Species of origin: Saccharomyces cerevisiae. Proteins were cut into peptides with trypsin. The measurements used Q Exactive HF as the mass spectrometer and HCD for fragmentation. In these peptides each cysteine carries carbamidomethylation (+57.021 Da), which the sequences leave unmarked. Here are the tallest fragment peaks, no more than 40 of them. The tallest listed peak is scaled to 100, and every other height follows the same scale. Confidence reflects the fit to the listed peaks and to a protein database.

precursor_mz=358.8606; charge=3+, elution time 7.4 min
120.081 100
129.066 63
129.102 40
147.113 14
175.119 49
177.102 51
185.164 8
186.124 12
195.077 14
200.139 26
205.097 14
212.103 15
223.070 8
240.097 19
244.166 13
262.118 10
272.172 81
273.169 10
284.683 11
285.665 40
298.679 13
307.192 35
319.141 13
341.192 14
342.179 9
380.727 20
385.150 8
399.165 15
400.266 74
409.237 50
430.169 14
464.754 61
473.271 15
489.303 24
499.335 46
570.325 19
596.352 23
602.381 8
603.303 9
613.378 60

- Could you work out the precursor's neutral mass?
  M = (m/z − 1.00728) × 3 = 1073.560 Da.

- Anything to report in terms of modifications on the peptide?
  None to report.

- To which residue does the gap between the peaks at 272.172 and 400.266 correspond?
  The step is 128.094; lysine (K) has residue mass 128.095 and matches it.

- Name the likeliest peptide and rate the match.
  EQGFNVKPR
ID confidence: almost certain, 99%

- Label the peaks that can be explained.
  {"175.119": "y1", "272.172": "y2", "400.266": "y3", "499.335": "y4", "613.378": "y5", "307.192": "y5²⁺", "380.727": "y6²⁺", "409.237": "y7²⁺", "473.271": "y8²⁺", "596.352": "y5-NH3", "298.679": "y5-NH3²⁺", "464.754": "y8-NH3²⁺", "240.097": "b2-H2O", "177.102": "int. GF-CO", "205.097": "int. GF", "262.118": "int. FN", "319.141": "int. GFN", "120.081": "immonium F"}

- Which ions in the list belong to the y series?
  y1, y2, y3, y4, y5, y6, y7 and y8.

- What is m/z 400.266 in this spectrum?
  The annotation at m/z 400.266 is y3, which stands for the last 3 residues (KPR), charge 1+.

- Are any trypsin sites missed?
  Zero.